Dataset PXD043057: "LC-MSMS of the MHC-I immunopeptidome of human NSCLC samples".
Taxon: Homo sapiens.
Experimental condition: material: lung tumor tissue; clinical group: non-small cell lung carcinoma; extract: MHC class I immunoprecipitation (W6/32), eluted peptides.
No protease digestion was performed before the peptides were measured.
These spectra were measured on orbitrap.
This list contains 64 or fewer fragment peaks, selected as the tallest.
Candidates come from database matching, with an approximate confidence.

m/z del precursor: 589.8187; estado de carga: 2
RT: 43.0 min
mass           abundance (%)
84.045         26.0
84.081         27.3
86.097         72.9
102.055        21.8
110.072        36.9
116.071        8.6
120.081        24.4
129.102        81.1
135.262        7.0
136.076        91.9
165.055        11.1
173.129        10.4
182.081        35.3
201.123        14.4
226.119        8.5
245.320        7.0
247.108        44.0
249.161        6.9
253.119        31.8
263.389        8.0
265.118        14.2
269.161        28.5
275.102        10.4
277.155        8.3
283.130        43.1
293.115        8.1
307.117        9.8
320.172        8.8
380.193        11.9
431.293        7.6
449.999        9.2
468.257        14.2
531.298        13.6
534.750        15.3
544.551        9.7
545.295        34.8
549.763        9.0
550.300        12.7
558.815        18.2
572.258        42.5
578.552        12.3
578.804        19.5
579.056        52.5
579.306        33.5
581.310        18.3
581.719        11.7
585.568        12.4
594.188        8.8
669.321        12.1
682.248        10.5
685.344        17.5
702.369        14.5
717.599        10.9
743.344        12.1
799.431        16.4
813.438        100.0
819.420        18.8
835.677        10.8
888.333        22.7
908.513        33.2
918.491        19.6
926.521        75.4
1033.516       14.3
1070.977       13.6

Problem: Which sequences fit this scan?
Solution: YRHDLKIYA
Conf.: secure
Could also be: none

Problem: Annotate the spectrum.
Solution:
813.438	b6
136.076	imm(Y)
926.521	b7
86.097	imm(L/I)
572.258	b4
110.072	imm(H)
545.295	b8++
908.513	b7-H2O
253.119	y2
84.081	imm(K-NH3)
581.310	prec-NH3++
685.344	b5
320.172	b2

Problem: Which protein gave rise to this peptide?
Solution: Inositol hexakisphosphate and diphosphoinositol-pentakisphosphate kinase 2 (PPIP5K2, O43314), residues 556 to 564.

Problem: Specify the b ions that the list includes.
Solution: b2, b4, b5, b6, b7 and b8.

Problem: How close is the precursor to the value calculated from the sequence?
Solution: Taking 589.8195 as the calculated m/z, the error equals -1.3 ppm.